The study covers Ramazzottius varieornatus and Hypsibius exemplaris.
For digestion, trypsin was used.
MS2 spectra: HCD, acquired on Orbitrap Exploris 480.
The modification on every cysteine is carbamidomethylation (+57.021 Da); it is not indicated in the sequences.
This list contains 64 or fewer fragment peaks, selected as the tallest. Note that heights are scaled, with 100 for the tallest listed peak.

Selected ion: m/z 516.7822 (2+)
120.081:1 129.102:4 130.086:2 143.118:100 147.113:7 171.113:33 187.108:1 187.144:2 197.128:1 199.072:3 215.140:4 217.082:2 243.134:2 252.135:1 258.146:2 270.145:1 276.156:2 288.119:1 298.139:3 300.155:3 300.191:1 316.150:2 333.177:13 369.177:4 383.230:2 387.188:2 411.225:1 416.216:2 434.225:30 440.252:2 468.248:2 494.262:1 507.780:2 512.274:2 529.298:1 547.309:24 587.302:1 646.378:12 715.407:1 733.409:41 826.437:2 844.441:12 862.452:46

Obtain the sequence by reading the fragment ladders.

The precursor has m/z 516.7822 and charge 2+, which gives a neutral mass of 1031.550 Da.

y series, read from the C-terminus, starting from water plus a proton (19.018):
y1 147.113: +128.095 = K
y2 276.156: +129.043 = E
y3 333.177: +57.021 = G
y4 434.225: +101.048 = T
y5 547.309: +113.084 = L/I
y6 646.378: +99.069 = V
y7 733.409: +87.031 = S
y8 862.452: +129.043 = E
Interval from the last y ion to the full peptide (MH+): 170.11 = a gap, perhaps A + V, or G + L/I

b ladder, read from the N-terminal end, beginning with a proton (1.007):
b2 171.113: +170.106 = a gap, perhaps A + V, or G + L/I
b3 300.155: +129.042 = E
b4 387.188: +87.033 = S

These steps get as far as (170.106 Da)ESVLTGEK, leaving the gaps open. Leu and Ile weigh the same, so both are written L.

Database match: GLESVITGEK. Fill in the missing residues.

The gap of 170.106 is GL, calculated 170.106.
The whole peptide comes to 1031.550 Da, against 1031.550 measured.

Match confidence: very strong
Annotated peaks: 143.118 [a2], 862.452 [y8], 733.409 [y7], 171.113 [b2], 434.225 [y4], 547.309 [y5], 333.177 [y3], 844.441 [y8-H2O], 646.378 [y6], 147.113 [y1], 215.140 [int. IT], 369.177 [b4-H2O], 129.102 [y1-H2O], 199.072 [int. ES-H2O], 300.155 [b3], 316.150 [y3-NH3], 276.156 [y2], 217.082 [int. ES], 507.780 [p-H2O++], 468.248 [b5-H2O], 258.146 [y2-H2O], 187.144 [int. IT-CO], 130.086 [y1-NH3], 416.216 [y4-H2O], 387.188 [b4], 243.134 [int. LE], 288.119 [int. TGE], 187.108 [int. SV], 529.298 [y5-H2O], 300.191 [int. SVI], 197.128 [int. IT-H2O]